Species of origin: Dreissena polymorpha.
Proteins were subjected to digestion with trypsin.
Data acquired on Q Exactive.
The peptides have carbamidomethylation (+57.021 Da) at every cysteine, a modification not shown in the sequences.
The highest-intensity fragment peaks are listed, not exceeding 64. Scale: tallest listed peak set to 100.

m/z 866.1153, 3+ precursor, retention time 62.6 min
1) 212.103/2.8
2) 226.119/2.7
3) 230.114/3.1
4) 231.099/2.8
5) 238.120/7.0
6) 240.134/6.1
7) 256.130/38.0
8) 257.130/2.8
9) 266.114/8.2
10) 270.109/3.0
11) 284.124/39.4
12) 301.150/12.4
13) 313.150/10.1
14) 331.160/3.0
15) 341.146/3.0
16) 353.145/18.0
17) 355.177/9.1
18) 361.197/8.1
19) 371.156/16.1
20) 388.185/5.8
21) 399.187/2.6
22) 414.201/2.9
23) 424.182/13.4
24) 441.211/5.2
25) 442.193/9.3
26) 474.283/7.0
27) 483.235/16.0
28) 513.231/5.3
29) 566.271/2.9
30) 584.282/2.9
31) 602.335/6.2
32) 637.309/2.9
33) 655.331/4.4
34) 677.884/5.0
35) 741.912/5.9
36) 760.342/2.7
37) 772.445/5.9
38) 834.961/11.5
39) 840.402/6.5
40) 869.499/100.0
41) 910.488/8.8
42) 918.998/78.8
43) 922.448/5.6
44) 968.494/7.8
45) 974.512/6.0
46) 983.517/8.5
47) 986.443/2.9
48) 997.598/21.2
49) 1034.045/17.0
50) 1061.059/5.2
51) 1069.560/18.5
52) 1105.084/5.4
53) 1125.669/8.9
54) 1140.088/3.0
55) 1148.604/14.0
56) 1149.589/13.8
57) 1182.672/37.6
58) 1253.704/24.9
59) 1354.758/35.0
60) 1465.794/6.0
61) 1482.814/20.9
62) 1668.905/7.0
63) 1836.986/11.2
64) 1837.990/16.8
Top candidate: K[Carbamyl]ESAATEPAWQTAGQKPGLQIWR
Conf.: 90%
Modifications: carbamylation on K1
Calculated mass: 2595.3194 Da
Explained intensity: 80%
Observed mass: 2595.324 Da
Residues whose order the peaks leave open: K1-E2, P8-A9, G18-L19, W22-R23
Annotation: 361.197 is y2, 474.283 is y3, 602.335 is y4, 772.445 is y6, 869.499 is y7, 997.598 is y8, 1125.669 is y9, 1182.672 is y10, 1253.704 is y11, 1354.758 is y12, 677.884 is y12++, 1482.814 is y13, 741.912 is y13++, 1668.905 is y14, 834.961 is y14++, 1836.986 is y16, 918.998 is y16++, 983.517 is y17++, 1034.045 is y18++, 1069.560 is y19++, 1105.084 is y20++, 1148.604 is y21++, 301.150 is b2, 388.185 is b3, 230.114 is b4++, 760.342 is b7, 1465.794 is y13-NH3, 910.488 is y16-NH3++, 974.512 is y17-H2O++, 1061.059 is y19-NH3++, 1140.088 is y21-NH3++, 284.124 is b2-NH3, 371.156 is b3-NH3, 441.211 is b4-H2O, 442.193 is b4-NH3, 513.231 is b5-NH3, 231.099 is internal TE, 331.160 is internal SAAT, 355.177 is internal PAW, 399.187 is internal ATEP, 483.235 is internal PAWQ, 584.282 is internal PAWQT, 1837.990 is y16 M+1